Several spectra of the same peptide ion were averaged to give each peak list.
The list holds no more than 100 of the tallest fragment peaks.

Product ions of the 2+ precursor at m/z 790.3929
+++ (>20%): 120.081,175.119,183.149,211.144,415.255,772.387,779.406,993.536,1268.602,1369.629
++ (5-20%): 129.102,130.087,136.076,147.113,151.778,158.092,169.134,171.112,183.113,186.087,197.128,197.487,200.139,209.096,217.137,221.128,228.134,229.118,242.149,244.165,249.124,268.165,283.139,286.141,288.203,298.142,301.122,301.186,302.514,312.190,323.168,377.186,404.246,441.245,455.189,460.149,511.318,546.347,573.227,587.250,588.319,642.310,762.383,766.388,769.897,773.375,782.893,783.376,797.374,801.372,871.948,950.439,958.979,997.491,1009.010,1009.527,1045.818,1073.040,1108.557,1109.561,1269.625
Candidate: PLTC(+57.02)DTLPGYLSSR (good)
Theoretical neutral mass: 1578.7712 Da | Intensity explained: 42%
Peak identities: y(1) +R (175.12) | y(7) (779.41) | y(9) +TL (993.54) | y(10) +D (1108.56) | y(11) +C(+57.02) (1268.60) | y(12) +T (1369.63) | b(2) +PL (211.14) | b(3) +T (312.19) | b(5) +C(+57.02)D (587.25) | b(7) +TL (801.37) | y(1)-17 (158.09) | y(7)-17 (762.38) | b(7)-18 (783.38) | a(2) (183.15) | a(7) (773.38) | int LPG (268.17) | Y immonium (136.08) | y(10) 13C (1109.56) | y(11) 13C (1269.63)

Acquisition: The specimen is from Escherichia coli. Ion dissociation was performed by HCD.